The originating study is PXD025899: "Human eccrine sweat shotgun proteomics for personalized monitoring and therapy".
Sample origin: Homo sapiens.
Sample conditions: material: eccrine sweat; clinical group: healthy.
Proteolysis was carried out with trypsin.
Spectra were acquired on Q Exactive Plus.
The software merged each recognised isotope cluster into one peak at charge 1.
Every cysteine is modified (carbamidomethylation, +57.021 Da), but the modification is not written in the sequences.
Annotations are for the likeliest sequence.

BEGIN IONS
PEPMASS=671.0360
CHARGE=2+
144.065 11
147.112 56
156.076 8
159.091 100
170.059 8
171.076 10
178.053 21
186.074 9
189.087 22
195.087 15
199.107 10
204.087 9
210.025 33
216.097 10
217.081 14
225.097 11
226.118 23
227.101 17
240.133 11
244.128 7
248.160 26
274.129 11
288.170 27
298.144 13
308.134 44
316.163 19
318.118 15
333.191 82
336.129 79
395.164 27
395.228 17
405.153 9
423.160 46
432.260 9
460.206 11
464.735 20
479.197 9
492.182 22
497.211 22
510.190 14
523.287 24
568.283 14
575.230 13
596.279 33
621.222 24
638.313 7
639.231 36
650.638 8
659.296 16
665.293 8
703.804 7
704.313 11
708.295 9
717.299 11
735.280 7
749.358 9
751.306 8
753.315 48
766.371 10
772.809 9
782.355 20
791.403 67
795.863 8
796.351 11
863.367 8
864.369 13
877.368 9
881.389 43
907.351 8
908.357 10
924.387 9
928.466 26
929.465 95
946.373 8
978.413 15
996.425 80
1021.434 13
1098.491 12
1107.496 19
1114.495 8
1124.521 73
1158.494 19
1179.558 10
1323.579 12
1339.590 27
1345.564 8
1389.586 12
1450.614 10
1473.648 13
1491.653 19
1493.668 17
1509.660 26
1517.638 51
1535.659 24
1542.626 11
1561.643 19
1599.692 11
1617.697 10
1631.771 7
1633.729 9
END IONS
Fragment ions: none
Assignment: no confident match